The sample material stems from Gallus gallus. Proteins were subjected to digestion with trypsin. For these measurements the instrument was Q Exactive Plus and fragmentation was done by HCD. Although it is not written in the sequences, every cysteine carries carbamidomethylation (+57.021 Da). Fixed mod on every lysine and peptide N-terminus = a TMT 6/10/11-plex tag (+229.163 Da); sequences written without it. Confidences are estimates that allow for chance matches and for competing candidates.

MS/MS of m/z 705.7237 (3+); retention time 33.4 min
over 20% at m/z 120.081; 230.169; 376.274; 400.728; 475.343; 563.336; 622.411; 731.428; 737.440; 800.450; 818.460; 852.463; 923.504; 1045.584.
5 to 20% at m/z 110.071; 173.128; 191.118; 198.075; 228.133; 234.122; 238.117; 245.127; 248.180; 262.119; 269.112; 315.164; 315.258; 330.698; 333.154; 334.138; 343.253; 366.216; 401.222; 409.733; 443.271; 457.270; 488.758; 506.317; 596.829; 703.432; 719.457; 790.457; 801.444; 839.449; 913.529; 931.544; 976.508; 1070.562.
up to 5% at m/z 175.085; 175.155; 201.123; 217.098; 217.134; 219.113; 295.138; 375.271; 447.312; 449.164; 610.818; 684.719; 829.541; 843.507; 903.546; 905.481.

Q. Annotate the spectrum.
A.
376.27,y1
475.34,y2
622.41,y3
737.44,y4
852.46,y5
923.50,y6
1070.56,y7
343.25,b1
506.32,b2
563.34,b3
731.43,b5
818.46,b6
931.54,b7
1045.58,b8
800.45,b6-H2O
913.53,b7-H2O
315.26,a1
703.43,a5
903.55,a7
173.13,int SI-CO
191.12,int FA-CO
201.12,int SI
219.11,int FA
228.13,int IN
234.12,int NF-CO
262.12,int NF
315.16,int SIN
333.15,int NFA
334.14,int FAD
449.16,int FADD
120.08,immonium F
230.17,tag ion

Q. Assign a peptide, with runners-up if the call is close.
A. LYGPASINFADDFVK (high)

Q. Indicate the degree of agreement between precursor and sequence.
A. Error in ppm: +1.8 (calculated m/z 705.7224).

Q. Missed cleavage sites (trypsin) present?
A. Zero.

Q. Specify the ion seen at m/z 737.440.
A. The m/z 737.440 peak is y4, meaning the last 4 residues (DFVK), charge 1+.

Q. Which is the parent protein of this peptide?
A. Serpin H1 (SERPINH1, P13731), residues 121 to 135.